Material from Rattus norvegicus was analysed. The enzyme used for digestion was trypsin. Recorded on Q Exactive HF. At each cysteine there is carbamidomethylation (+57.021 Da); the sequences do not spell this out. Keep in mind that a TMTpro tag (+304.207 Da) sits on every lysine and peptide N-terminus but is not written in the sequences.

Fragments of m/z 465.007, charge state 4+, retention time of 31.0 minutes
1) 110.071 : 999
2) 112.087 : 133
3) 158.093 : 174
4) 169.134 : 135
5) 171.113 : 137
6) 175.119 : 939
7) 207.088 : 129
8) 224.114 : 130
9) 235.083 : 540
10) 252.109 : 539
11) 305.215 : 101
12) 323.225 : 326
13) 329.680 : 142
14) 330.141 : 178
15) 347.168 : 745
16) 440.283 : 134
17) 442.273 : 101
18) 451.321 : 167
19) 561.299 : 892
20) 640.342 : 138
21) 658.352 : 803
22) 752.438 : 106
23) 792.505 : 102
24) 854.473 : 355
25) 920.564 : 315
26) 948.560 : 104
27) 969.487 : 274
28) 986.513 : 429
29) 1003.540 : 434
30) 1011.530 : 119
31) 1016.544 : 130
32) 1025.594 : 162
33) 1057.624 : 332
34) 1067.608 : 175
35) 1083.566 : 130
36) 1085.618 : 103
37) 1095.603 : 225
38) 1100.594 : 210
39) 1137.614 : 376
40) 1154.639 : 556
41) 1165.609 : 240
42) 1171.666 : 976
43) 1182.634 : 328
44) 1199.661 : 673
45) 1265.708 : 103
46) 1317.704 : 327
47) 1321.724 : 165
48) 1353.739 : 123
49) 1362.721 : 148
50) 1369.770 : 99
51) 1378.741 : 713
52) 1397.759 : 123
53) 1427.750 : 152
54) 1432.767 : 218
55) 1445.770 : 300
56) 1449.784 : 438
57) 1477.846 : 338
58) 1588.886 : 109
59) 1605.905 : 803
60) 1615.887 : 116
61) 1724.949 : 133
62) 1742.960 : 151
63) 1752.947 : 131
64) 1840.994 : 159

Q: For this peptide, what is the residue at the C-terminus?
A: R, arginine.

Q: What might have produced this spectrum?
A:
  NHQYRPVPTLGDR	0.99

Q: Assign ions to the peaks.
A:
imm H 110.07
a7 1171.67
y1 175.12
y5 561.30
y6 658.35
y3 347.17
b7 1199.66
b5 1003.54
b5-NH3 986.51
y8 854.47
b7-NH3 1182.63
b6 1100.59
y3-NH3 330.14
y1-NH3 158.09
y6^2+ 329.68
y6-H2O 640.34
imm R-NH3 112.09
b6-NH3 1083.57
b9 1397.76
whole tag 305.22
a9 1369.77

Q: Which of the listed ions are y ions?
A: y1, y3, y5, y6 and y8.

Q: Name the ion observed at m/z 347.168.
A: m/z 347.168: y3, the last 3 residues (GDR), charge 1+.

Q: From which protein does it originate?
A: Glycoprotein m6b (Gpm6b, A0A0G2JZB8), residues 41 to 53.